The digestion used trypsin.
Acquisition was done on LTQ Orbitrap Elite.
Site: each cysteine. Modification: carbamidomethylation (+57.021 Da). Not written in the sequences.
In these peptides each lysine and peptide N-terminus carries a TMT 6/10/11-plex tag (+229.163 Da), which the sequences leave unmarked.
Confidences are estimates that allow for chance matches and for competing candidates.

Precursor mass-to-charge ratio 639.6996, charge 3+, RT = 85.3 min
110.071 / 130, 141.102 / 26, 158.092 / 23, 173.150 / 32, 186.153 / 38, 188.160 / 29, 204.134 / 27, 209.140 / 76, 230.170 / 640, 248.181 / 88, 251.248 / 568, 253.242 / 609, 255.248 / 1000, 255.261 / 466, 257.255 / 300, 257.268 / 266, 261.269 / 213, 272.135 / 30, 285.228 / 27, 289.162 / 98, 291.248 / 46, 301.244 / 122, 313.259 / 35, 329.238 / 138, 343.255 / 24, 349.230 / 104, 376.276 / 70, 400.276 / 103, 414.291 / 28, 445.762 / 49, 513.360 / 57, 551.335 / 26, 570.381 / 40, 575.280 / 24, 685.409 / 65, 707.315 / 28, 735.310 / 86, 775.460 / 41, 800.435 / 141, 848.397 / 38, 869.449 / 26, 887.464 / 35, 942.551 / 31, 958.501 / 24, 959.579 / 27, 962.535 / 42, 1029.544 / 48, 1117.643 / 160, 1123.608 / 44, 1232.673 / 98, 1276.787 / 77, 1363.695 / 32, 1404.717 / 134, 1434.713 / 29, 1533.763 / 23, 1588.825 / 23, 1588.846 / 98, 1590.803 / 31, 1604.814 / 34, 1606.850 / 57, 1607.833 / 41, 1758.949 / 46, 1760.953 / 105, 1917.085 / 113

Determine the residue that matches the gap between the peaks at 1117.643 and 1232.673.
That is a gap of 115.030, so it matches aspartate (D) (residue mass 115.027).

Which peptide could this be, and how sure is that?
VALGDDSAAIKENR - almost certain, 99%

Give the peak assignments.
158.092 -> y1-NH3+, 230.170 -> cleaved tag, 272.135 -> y2-NH3+, 289.162 -> y2+, 301.244 -> a1+, 329.238 -> b1+, 400.276 -> b2+, 513.360 -> b3+, 570.381 -> b4+, 685.409 -> b5+, 775.460 -> y4+, 800.435 -> b6+, 869.449 -> b7-H2O+, 887.464 -> b7+, 942.551 -> y6-NH3+, 958.501 -> b8+, 959.579 -> y6+, 1029.544 -> b9+, 1117.643 -> y8+, 1232.673 -> y9+, 1404.717 -> y11+, 1588.846 -> y13+, 1917.085 -> prec+

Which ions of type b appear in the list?
b1, b2, b3, b4, b5, b6, b7, b8 and b9.

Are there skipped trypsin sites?
1, C-terminal to K11.